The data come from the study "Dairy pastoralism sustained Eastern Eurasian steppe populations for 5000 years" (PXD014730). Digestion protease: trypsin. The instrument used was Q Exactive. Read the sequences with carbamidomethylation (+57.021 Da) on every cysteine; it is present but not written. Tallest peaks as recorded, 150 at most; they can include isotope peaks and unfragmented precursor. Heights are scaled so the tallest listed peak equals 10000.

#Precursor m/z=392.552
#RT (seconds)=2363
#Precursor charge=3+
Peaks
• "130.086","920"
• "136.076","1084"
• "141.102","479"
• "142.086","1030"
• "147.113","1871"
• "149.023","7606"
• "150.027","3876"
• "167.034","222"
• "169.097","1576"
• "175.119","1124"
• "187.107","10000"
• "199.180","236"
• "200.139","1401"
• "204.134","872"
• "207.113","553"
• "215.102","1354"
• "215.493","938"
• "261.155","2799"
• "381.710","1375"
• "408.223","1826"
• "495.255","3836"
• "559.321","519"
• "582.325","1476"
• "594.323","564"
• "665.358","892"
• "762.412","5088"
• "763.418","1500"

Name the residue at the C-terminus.
Lysine, K.

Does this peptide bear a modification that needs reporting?
No.

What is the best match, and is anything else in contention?
DVAKPAVSFGGK
How sure: very strong

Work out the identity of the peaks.
y1-NH3	130.086
internal PA-CO	141.102
y1	147.113
internal PA	169.097
a2	187.107
internal AK	200.139
y2	204.134
b2	215.102
y3	261.155
y8^2+	381.710
y4	408.223
y5	495.255
b6	582.325
y6	594.323
y7	665.358
y8	762.412
y8 13C	763.418

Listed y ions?
y1, y2, y3, y4, y5, y6, y7 and y8.

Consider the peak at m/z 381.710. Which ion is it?
The peak at m/z 381.710 is y8^2+: the last 8 residues (PAVSFGGK), charge 2+.

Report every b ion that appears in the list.
b2 and b6.